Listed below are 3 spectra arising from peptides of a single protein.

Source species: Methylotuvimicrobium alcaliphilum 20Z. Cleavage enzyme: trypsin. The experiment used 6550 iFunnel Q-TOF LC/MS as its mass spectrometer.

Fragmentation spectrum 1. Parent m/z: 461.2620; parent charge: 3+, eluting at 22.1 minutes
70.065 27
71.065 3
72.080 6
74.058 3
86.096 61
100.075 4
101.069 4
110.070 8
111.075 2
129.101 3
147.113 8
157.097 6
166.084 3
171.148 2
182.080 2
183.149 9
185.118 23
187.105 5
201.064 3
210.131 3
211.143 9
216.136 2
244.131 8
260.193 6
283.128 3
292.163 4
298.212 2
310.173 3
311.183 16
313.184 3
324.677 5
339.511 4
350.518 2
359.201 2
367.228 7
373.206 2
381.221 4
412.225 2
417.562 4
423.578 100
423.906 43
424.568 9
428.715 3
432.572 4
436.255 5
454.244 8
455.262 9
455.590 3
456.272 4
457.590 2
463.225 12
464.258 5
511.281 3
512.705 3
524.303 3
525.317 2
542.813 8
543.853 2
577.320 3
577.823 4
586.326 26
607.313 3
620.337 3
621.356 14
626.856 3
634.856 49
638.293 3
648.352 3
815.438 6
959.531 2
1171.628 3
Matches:
1. LPSGVIGHPITYK [confident]
Interpreted peaks: 147.113 = y1 | 310.173 = y2 | 524.303 = y4 | 621.356 = y5 | 311.183 = y5++ | 815.438 = y7 | 542.813 = y10++ | 1171.628 = y11 | 586.326 = y11++ | 634.856 = y12++ | 211.143 = b2 | 381.221 = b8++ | 129.101 = y1-H2O | 292.163 = y2-H2O | 577.320 = y11-H2O++ | 577.823 = y11-NH3++ | 436.255 = b5-H2O | 183.149 = a2 | 455.262 = parent-H2O+++ | 455.590 = parent-NH3+++ | 157.097 = internal-GV | 70.065 = imm(P) | 72.080 = imm(V) | 86.096 = imm(L/I) | 110.070 = imm(H)

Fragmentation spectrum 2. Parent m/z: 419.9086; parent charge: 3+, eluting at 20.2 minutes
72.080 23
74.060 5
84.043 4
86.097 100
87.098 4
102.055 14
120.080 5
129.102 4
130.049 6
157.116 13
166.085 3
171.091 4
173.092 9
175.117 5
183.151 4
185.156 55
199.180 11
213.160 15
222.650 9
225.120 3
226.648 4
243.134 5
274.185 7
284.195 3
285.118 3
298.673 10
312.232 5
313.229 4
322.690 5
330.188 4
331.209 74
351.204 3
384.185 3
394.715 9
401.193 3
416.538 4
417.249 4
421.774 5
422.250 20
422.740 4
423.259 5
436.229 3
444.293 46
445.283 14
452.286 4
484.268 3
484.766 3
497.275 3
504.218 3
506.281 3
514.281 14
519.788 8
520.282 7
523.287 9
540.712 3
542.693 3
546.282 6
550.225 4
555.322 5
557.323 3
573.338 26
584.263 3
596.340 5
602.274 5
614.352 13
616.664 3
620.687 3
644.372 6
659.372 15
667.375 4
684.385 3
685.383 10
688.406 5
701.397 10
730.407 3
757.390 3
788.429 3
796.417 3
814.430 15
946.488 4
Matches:
1. VIVGTSGAELGVR [confident]
Interpreted peaks: 175.117 = y1 | 274.185 = y2 | 331.209 = y3 | 444.293 = y4 | 222.650 = y4++ | 573.338 = y5 | 644.372 = y6 | 322.690 = y6++ | 701.397 = y7 | 351.204 = y7++ | 788.429 = y8 | 394.715 = y8++ | 946.488 = y10 | 523.287 = y11++ | 213.160 = b2 | 312.232 = b3 | 557.323 = b6 | 614.352 = b7 | 685.383 = b8 | 814.430 = b9 | 555.322 = y5-H2O | 436.229 = y9-H2O++ | 514.281 = y11-H2O++ | 452.286 = b5-H2O | 596.340 = b7-H2O | 667.375 = b8-H2O | 796.417 = b9-H2O | 243.134 = internal-EL | 72.080 = imm(V) | 74.060 = imm(T) | 84.043 = imm(E-H2O) | 86.097 = imm(L/I) | 102.055 = imm(E)

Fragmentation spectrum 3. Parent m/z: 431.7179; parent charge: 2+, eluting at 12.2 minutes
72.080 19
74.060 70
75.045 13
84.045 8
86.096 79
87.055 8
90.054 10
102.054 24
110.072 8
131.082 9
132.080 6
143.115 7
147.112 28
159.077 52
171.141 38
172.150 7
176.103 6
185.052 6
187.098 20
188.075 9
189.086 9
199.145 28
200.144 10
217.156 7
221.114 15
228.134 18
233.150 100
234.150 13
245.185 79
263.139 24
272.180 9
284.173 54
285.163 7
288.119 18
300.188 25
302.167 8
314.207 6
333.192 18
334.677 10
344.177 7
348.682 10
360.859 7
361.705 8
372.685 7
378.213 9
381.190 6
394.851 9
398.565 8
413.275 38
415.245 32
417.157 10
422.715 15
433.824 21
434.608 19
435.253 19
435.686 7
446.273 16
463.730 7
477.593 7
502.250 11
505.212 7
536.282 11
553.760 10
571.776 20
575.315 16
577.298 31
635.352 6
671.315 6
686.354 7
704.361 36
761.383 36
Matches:
1. TGEELWK [confident]
Interpreted peaks: 147.112 = y1 | 333.192 = y2 | 446.273 = y3 | 575.315 = y4 | 704.361 = y5 | 761.383 = y6 | 381.190 = y6++ | 159.077 = b2 | 288.119 = b3 | 417.157 = b4 | 686.354 = y5-H2O | 344.177 = y5-NH3++ | 372.685 = y6-NH3++ | 74.060 = a1 | 131.082 = a2 | 422.715 = parent-H2O++ | 84.045 = imm(E-H2O) | 86.096 = imm(L/I) | 102.054 = imm(E)

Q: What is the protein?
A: Methanol dehydrogenase, large subunit (mxaF, G4SV13).

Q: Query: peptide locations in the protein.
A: VIVGTSGAELGVR (198-210), TGEELWK (525-531), LPSGVIGHPITYK (534-546).

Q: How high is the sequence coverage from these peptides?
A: Together they cover 33 out of 602 residues (5%).